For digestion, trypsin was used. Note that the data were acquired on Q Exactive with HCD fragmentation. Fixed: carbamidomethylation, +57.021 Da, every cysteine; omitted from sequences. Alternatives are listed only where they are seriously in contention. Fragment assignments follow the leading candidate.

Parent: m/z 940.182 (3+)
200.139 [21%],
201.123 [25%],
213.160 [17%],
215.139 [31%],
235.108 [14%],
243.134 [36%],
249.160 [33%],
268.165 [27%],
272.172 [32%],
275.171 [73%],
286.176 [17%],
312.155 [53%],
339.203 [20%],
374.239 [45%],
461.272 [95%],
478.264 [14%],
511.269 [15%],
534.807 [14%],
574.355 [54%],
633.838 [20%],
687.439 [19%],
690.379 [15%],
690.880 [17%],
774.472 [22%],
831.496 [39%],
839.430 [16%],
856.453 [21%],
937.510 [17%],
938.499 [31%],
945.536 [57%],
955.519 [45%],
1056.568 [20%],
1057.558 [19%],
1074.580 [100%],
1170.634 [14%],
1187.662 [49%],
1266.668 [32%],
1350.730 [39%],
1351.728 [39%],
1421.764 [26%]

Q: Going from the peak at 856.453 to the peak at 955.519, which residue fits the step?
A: Peak-to-peak difference 99.066; matches valine (V), residue mass 99.068.

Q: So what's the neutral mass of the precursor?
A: Multiplying (m/z − 1.00728) by 3 gives a neutral mass of 2817.524 Da.

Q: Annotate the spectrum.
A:
200.139 y2-H2O
201.123 y2-NH3
213.160 IV internal
215.139 IT internal
235.108 AY internal
243.134 LE internal
268.165 b3-H2O
275.171 y3
286.176 b3
339.203 b4-H2O
374.239 y4
461.272 y5
574.355 y6
687.439 y7
774.472 y8
831.496 y9
839.430 b9-NH3
856.453 b9
937.510 b10-H2O
938.499 b10-NH3
945.536 y10
955.519 b10
1056.568 y11-H2O
1057.558 y11-NH3
1074.580 y11
1170.634 y12-NH3
1187.662 y12
1266.668 b13-H2O
1350.730 y13
1351.728 y13 13C
1421.764 y14

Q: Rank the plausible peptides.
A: AITANTNGIVLESLAYIENGSLLSVGAK
Conf.: confident

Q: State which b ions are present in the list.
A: b3, b9 and b10.